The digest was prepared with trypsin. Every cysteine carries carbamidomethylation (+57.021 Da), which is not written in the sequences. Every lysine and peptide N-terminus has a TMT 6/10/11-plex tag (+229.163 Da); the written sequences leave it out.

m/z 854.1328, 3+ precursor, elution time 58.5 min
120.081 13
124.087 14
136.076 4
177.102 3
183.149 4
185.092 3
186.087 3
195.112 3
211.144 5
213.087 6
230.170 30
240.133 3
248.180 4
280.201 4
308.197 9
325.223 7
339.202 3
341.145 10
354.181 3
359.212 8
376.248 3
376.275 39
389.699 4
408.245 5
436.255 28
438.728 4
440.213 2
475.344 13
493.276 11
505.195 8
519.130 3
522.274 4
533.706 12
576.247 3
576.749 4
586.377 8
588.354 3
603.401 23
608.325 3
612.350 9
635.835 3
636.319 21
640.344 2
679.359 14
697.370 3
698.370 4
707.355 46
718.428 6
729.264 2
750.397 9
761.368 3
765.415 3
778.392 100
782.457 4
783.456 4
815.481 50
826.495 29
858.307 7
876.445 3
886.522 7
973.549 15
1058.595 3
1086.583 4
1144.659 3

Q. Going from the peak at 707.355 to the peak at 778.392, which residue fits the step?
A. With a residue mass of 71.037, alanine (A) matches the gap of 71.037.

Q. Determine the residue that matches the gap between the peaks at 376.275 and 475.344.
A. Between the peaks lies a gap of 99.069, matching valine (V), for which the residue mass is 99.068.

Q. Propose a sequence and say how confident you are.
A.
- EYNAAPPLQGFGISAPDQVK: 99%

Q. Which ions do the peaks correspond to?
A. 376.275 [y1], 475.344 [y2], 603.401 [y3], 718.428 [y4], 815.481 [y5], 408.245 [y5++], 886.522 [y6], 973.549 [y7], 359.212 [b1], 522.274 [b2], 636.319 [b3], 707.355 [b4], 778.392 [b5], 586.377 [y3-NH3], 761.368 [b5-NH3], 608.325 [a3], 679.359 [a4], 750.397 [a5], 183.149 [PL-CO internal], 185.092 [PD-CO internal], 186.087 [NA internal], 195.112 [PP internal], 211.144 [PL internal], 213.087 [PD internal], 240.133 [AAP internal], 308.197 [PPL internal], 339.202 [PLQ internal], 341.145 [PDQ internal], 436.255 [PPLQ internal], 440.213 [PDQV internal], 493.276 [PPLQG internal], 640.344 [PPLQGF internal], 120.081 [Imm-F], 136.076 [Imm-Y], 230.170 [cleaved tag]